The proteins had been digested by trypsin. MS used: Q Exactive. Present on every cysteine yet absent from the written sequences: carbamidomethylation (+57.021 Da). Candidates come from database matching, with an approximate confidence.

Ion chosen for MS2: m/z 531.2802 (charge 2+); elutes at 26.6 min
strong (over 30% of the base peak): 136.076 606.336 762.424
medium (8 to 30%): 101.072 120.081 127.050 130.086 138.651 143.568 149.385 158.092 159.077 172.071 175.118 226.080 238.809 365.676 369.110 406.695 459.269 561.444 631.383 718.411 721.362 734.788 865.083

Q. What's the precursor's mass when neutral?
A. The expression (m/z − 1.00728) × 2 evaluates to 1060.546 Da.

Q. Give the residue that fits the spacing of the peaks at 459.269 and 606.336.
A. A residue mass of 147.068, that of phenylalanine (F), matches the observed gap of 147.067.

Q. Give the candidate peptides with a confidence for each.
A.
1. GNQGVFVQGR: high, 99%

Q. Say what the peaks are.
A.
| m/z | ion |
|---|---|
| 175.118 | y_1 |
| 459.269 | y_4 |
| 606.336 | y_5 |
| 762.424 | y_7 |
| 172.071 | b_2 |
| 158.092 | y_1-NH3 |
| 101.072 | imm Q |
| 120.081 | imm F |